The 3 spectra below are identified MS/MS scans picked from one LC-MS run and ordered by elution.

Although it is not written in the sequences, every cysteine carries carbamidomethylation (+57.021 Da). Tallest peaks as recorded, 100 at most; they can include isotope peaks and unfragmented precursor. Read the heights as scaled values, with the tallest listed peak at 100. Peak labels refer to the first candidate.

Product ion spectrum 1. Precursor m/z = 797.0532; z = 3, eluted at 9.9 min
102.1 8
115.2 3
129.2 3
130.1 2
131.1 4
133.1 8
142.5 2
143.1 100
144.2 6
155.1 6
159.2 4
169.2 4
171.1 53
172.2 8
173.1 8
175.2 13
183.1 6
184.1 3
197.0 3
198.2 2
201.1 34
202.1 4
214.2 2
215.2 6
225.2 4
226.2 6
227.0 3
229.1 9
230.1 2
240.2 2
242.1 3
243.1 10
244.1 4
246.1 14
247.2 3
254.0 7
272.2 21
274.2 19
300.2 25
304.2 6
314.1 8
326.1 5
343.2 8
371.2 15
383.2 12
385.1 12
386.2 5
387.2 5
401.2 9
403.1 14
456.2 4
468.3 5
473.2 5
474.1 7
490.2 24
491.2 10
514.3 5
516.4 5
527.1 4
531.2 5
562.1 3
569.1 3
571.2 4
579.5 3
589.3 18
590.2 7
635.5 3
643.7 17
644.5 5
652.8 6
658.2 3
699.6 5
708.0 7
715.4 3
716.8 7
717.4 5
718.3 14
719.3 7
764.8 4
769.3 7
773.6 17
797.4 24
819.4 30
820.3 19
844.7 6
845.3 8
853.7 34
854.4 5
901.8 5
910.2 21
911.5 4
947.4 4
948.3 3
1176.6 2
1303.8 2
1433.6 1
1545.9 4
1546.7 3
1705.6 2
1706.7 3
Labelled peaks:
a(2): 143.1
immonium W: 159.2
b(2): 171.1
y(1): 175.2
a(3): 272.2
b(3): 300.2
y(2): 304.2
a(4): 343.2
b(4): 371.2
y(3)-NH3: 473.2
y(3): 490.2
y(3) M+1: 491.2
y(4): 589.3
y(4) M+1: 590.2
y(11)^2: 716.8
y(5): 718.3
y(5) M+1: 719.3
y(12)^2 or y(19)^3: 773.6
y(6): 819.4
y(6) M+1: 820.3
y(13)^2: 853.7
y(14)^2: 910.2
Top hit: AVEAAELCLEQNNKTEVWER [0.99]
Molecular formula: C101H161N29O36S
Bond coverage: 12 of 19

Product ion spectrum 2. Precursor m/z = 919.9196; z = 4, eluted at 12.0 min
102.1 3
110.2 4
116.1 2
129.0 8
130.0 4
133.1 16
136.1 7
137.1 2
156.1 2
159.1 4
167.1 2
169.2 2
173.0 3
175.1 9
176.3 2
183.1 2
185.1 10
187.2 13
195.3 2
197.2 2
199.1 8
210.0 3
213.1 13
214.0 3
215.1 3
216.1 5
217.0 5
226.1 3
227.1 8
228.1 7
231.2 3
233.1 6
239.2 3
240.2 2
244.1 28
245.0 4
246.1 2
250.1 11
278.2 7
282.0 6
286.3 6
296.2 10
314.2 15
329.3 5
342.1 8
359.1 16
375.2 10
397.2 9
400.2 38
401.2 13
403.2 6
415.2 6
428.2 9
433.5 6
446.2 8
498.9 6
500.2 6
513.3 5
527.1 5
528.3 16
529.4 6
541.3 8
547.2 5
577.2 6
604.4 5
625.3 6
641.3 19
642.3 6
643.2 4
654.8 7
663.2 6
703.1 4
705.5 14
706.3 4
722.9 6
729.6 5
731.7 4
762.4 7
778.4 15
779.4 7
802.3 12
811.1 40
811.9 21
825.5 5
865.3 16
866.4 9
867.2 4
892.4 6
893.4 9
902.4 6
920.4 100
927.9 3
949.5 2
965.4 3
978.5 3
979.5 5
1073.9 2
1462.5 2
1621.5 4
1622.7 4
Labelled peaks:
immonium H: 110.2
immonium Y: 136.1
y(1): 175.1
a(2): 216.1
b(2)-H2O: 226.1
b(2)-NH3: 227.1
b(2): 244.1
b(3)-NH3: 342.1
b(3): 359.1
y(3): 400.2
y(3) M+1: 401.2
b(4)-H2O: 428.2
b(4): 446.2
b(5)-H2O: 527.1
y(4): 528.3
y(4) M+1: 529.4
y(9)^2: 547.2
y(5): 641.3
y(5) M+1: 642.3
y(13)^2: 762.4
y(6): 778.4
y(6) M+1: 779.4
y(14)^2: 811.1
y(7): 865.3
y(7) M+1: 866.4
y(15)^2: 892.4
y(16)^2: 949.5
y(8): 978.5
Top hit: DQDSVGEM[Oxidation]KDEGEETLNYPDTTIDLSHLQPQR [0.99]
Molecular formula: C152H238N42O62S
Bond coverage: 15 of 31

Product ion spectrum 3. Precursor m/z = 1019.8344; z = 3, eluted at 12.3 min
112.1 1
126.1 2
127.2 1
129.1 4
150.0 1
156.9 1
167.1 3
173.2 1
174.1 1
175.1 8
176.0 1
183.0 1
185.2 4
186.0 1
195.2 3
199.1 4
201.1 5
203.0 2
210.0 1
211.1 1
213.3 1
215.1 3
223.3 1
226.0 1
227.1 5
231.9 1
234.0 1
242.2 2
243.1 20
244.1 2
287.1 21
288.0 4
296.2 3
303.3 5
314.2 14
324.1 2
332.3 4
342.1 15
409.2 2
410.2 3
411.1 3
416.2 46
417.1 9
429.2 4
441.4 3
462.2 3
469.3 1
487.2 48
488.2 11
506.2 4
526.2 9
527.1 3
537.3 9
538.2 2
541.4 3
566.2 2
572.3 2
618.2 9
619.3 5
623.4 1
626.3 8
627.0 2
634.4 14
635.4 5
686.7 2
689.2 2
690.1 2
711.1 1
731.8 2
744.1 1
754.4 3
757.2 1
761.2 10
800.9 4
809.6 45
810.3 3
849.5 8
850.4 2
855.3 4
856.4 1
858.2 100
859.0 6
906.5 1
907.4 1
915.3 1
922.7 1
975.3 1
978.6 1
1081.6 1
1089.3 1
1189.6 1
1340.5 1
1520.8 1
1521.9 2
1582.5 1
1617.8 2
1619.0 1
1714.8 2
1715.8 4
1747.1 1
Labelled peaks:
y(1): 175.1
b(2): 287.1
y(2): 303.3
y(5)^2: 314.2
b(3): 416.2
b(3) M+1: 417.1
b(4): 487.2
b(4) M+1: 488.2
y(9)^2: 541.4
b(5): 618.2
y(5): 626.3
b(6): 689.2
y(6): 754.4
y(13)^2: 761.2
y(14)^2: 809.6
y(7): 855.3
y(7) M+1: 856.4
y(15)^2: 858.2
Top hit: [Acetyl]-MLEAMAEPSPEDPPPTLKPETQPPEKR [0.99]
Molecular formula: C133H213N33O45S2
Bond coverage: 14 of 26

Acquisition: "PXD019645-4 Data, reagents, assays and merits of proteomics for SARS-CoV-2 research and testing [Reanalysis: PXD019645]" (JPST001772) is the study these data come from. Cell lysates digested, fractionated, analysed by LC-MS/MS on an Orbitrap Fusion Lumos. Digestion of the proteins employed trypsin. Acquired on Orbitrap Fusion Lumos. Fragment m/z values are accurate only to about 0.5.